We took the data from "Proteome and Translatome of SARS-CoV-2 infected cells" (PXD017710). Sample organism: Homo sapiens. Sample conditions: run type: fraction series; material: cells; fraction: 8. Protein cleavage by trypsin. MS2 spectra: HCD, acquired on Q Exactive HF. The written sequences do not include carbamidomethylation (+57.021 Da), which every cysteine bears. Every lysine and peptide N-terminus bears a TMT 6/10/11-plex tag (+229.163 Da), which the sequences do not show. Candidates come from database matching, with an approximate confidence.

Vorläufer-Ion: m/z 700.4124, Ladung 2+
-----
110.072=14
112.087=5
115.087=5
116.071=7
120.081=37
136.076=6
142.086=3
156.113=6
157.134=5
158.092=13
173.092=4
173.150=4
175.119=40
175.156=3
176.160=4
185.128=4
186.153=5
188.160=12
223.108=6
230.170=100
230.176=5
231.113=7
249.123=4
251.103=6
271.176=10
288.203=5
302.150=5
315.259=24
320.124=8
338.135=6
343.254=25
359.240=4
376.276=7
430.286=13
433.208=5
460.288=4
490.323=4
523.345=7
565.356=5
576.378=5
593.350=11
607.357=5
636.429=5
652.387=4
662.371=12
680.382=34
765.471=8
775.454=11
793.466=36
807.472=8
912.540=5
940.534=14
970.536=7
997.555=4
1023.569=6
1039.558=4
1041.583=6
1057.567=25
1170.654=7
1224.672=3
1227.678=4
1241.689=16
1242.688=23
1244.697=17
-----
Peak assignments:
mz,ion
175.12,y1
288.20,y2
359.24,y3
460.29,y4
607.36,y5
807.47,y7
970.54,y8
1057.57,y9
343.25,b1
430.29,b2
593.35,b3
680.38,b4
793.47,b5
940.53,b6
1041.58,b7
158.09,y1-NH3
271.18,y2-NH3
1039.56,y9-H2O
662.37,b4-H2O
775.45,b5-H2O
1023.57,b7-H2O
315.26,a1
565.36,a3
652.39,a4
765.47,a5
912.54,a6
157.13,int(AL-CO)
173.09,int(TA)
185.13,int(AL)
223.11,int(SY-CO)
231.11,int(FT-H2O)
249.12,int(FT)
251.10,int(SY)
320.12,int(SYS-H2O)
338.14,int(SYS)
112.09,imm(R-NH3)
120.08,imm(F)
136.08,imm(Y)
230.17,whole tag
Best candidate: ISYSLFTALR, 99%
PTMs: only the fixed ones
Calculated monoisotopic mass: 1398.8074 Da
Explained intensity: 75%
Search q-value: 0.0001
Protein match: Very-long-chain 3-oxoacyl-CoA reductase (HSD17B12, Q53GQ0)
Species: Homo sapiens
Neutral mass: 1398.810 Da